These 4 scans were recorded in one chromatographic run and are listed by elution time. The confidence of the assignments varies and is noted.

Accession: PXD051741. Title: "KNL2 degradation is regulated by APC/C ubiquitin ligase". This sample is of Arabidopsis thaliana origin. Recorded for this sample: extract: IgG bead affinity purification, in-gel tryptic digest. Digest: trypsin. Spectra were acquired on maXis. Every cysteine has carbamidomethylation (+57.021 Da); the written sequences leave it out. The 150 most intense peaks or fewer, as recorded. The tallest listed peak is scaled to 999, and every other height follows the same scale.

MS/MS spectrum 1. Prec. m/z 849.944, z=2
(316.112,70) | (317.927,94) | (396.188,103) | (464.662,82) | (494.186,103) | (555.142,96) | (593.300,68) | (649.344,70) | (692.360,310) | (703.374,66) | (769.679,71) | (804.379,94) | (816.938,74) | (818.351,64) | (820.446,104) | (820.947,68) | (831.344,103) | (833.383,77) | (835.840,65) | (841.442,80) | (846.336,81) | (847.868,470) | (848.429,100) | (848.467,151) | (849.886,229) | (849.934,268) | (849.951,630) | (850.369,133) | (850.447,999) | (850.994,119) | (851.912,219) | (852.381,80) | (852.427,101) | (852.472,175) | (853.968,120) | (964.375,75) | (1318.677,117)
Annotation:
mz,ion
692.360,y6
1318.677,b12
820.446,y7
841.442,p-NH3++
593.300,y10++
Candidate sequences:
1. IASIENNHKPVDYAK | 90%
Theoretical neutral mass: 1697.8737 Da
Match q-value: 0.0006

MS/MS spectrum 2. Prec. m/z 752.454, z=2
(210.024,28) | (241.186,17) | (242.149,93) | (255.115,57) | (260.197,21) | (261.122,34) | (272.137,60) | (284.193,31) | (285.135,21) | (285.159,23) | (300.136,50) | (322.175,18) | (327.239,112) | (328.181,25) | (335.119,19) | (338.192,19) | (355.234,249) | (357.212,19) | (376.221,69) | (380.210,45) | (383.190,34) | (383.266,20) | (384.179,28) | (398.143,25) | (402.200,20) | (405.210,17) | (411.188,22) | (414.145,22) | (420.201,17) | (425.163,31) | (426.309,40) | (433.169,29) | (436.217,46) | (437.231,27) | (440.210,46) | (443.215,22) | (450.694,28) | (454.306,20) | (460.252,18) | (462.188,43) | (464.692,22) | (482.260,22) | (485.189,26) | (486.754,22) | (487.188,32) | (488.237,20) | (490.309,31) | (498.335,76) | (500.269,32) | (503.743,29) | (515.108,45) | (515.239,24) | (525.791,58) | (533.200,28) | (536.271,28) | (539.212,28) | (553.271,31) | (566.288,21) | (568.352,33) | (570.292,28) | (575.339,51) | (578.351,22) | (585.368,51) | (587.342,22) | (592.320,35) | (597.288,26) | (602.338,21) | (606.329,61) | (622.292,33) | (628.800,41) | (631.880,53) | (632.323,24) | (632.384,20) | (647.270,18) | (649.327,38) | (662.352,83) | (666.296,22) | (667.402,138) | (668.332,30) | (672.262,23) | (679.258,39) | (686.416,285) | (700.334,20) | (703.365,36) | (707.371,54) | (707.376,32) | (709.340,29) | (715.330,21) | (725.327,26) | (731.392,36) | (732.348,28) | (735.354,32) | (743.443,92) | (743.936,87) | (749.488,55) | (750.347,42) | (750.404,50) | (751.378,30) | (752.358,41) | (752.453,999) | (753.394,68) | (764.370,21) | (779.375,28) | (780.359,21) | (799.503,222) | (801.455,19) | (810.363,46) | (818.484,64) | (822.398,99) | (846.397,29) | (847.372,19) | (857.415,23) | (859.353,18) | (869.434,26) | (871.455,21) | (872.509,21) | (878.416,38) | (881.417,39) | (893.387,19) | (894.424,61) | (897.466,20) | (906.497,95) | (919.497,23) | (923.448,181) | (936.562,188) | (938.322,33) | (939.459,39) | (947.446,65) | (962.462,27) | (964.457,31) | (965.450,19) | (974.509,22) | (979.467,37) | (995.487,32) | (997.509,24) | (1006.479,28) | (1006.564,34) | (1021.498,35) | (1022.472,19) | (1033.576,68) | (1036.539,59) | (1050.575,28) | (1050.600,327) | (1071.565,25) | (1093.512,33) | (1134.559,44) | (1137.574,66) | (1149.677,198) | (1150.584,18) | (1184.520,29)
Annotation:
mz,ion
752.453,p++
1050.600,y9
686.416,y6
355.234,b4
799.503,y7
1149.677,y10
936.562,y8
667.402,y12++
327.239,a4
242.149,b3
743.443,p-H2O++
498.335,y4
1033.576,y9-NH3
818.484,b8
631.880,y11++
575.339,y10++
585.368,y5
426.309,a5
1006.564,b10
568.352,b6
284.193,internal-VAL
632.384,y11++ isotope
383.266,internal-VALV
454.306,b5
801.455,b8-NH3
Candidate sequences:
1. AVALVNHLTSPLLR | 99%
Theoretical neutral mass: 1502.8933 Da
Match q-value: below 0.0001

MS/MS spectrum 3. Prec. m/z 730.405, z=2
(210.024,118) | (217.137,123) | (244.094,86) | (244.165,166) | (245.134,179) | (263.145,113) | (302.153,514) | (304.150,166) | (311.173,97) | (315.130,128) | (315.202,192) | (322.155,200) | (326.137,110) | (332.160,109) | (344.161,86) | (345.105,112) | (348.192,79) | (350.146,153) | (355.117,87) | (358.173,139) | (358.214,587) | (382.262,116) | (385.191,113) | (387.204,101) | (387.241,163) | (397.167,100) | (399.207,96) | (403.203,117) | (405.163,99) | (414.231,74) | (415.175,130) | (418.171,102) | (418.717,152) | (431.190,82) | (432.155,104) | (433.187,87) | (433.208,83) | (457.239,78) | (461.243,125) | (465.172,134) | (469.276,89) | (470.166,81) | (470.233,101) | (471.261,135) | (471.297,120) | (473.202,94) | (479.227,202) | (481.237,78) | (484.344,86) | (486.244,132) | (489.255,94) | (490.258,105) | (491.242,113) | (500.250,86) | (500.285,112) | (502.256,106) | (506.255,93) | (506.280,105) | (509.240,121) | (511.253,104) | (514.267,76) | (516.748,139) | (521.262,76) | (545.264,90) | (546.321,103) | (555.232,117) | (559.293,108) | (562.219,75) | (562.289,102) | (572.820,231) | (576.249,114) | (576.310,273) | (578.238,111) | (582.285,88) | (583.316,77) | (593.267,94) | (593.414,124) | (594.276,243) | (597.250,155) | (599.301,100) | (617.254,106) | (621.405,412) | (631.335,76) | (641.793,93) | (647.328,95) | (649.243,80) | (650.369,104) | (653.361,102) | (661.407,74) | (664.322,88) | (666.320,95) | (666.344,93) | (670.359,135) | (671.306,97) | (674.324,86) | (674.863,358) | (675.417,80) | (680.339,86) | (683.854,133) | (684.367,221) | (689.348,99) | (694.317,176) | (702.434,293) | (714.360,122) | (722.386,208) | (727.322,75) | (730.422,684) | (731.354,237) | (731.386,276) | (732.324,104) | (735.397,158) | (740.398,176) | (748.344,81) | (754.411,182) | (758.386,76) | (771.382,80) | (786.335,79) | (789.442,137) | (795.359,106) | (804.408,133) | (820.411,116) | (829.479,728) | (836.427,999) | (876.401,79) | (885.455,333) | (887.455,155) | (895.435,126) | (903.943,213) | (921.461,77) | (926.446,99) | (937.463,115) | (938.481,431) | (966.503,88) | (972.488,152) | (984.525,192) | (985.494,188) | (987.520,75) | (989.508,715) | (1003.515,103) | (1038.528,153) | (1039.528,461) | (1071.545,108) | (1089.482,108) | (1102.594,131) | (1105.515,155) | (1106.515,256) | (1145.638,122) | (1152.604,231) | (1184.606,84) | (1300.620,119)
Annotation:
mz,ion
829.479,y8
989.508,y9
358.214,b3
245.134,b2
972.488,y9-NH3
486.244,y9-H2O++
1102.594,y10
217.137,a2
471.297,b4
546.321,y5
631.335,b5
Candidate sequences:
1. MLLLCPSVQSALK | 90%
Theoretical neutral mass: 1458.7938 Da
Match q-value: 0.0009

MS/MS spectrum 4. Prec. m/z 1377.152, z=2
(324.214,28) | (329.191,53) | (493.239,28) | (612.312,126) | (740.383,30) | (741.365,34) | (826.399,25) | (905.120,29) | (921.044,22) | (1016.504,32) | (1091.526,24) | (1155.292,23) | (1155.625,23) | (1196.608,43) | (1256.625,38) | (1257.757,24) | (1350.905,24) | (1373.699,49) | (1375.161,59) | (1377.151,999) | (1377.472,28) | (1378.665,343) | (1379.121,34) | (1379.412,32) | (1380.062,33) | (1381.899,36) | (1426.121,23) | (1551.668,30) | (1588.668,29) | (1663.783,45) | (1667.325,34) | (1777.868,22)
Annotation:
mz,ion
1377.151,p++
612.312,y6
329.191,y3
1016.504,y9
740.383,y7
1091.526,b10
Candidate sequences:
1. LFDLSSDAELPEQEYYLQPGEPGR | 60%